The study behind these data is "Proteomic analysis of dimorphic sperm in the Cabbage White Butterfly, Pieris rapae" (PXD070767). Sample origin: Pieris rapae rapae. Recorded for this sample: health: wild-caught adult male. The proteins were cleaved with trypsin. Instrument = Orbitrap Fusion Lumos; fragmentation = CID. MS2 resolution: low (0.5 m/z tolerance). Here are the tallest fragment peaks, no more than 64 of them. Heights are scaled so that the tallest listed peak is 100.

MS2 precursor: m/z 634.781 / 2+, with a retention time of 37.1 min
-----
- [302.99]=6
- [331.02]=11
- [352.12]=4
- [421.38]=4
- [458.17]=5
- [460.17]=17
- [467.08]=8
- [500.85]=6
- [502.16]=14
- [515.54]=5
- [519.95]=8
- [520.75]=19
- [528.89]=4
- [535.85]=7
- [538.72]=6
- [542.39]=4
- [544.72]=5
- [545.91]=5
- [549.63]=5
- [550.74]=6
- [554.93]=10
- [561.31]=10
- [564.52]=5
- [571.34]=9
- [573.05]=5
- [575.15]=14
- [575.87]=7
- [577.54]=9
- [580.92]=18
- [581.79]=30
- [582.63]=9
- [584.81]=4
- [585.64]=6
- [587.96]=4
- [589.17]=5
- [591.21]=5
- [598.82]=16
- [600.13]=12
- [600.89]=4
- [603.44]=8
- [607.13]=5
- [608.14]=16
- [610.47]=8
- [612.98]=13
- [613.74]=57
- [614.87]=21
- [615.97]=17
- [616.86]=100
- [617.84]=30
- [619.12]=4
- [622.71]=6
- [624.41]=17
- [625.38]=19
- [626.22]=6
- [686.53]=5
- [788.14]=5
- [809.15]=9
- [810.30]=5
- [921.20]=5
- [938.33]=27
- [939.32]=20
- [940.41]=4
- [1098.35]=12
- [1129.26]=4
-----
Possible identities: {"[Carbamidomethyl]-IC[Carbamidomethyl]EDAYNQAK": "possible"}
Observed mass: 1267.547 Da
Assigned peaks:
  938.33 y8+
  939.32 y8+ isotope
  460.17 y4+ or b3+
  575.15 b4+
  1098.35 y9+
  331.02 b2+
  809.15 b6+ or y7+
  302.99 a2+
  549.63 y9++